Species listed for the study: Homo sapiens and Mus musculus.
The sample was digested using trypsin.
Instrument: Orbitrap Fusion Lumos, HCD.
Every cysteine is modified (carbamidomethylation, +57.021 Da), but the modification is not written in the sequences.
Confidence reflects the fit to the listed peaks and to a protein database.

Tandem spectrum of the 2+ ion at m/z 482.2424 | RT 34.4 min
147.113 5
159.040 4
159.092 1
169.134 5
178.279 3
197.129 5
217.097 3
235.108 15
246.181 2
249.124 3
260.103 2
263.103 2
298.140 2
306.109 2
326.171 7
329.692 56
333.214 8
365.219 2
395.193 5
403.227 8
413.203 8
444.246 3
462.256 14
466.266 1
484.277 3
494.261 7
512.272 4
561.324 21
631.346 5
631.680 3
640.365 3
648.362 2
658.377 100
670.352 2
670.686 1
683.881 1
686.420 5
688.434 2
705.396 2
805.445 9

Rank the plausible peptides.
[Carbamyl]-DFPVESVK, 0.90

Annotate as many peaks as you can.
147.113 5 y1
159.040 4 b1
159.092 1 ?
169.134 5 int. PV-28
178.279 3 ?
197.129 5 int. PV
217.097 3 ?
235.108 15 ?
246.181 2 y2
249.124 3 ?
260.103 2 ?
263.103 2 ?
298.140 2 ?
306.109 2 b2
326.171 7 int. PVE
329.692 56 y6^2
333.214 8 y3
365.219 2 ?
395.193 5 ?
403.227 8 y7^2
413.203 8 int. PVES
444.246 3 y4-18
462.256 14 y4
466.266 1 ?
484.277 3 ?
494.261 7 ?
512.272 4 int. PVESV
561.324 21 y5
631.346 5 ?
631.680 3 ?
640.365 3 y6-18
648.362 2 ?
658.377 100 y6
670.352 2 ?
670.686 1 ?
683.881 1 ?
686.420 5 ?
688.434 2 ?
705.396 2 ?
805.445 9 y7

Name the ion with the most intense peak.
Peak at m/z 658.377, assigned y6: the last 6 residues (PVESVK), charge 1+.

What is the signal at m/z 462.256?
m/z 462.256 = y4; the last 4 residues (ESVK), charge 1+.

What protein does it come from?
Pinin (PNN, Q9H307, Homo sapiens), residues 529 to 536.